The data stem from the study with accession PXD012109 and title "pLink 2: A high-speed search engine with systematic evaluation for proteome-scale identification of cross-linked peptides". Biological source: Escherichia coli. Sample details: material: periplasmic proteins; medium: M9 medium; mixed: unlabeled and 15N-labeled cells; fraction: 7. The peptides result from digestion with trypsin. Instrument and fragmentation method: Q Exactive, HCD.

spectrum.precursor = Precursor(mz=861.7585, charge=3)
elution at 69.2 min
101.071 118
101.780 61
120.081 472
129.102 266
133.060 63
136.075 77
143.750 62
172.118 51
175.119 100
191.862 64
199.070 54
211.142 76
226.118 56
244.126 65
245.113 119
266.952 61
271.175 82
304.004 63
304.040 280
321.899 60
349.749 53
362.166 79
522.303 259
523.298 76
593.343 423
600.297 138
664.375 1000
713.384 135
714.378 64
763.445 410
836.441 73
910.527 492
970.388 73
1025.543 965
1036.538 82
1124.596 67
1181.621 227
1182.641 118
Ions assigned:
ion	m/z
y1+ +R	175.119
y4+ +SFI	522.303
y5+ +A	593.343
y6+ +A	664.375
y7+ +V	763.445
y8+ +F	910.527
y9+ +D	1025.543
y10+ +V	1124.596
y11+ +G	1181.621
b2+ +DK	244.126
b5+ +QDL	600.297
b6+ +I	713.384
y2-NH3+	271.175
b2-H2O+	226.118
Q immonium	101.071
F immonium	120.081
Peptide call: DKQDLIFGC[Nethylmaleimide]EQGVDFVAASFIR
Certainty: very high
Modified residues: N-ethylmaleimide on C9; Error: +2.4 ppm; Matched intensity: 72%; Backbone bonds with an ion: 12 of 21; Order not fixed by the main ion series: D1-K2, Q3-L5, F7-Q11, S19-I21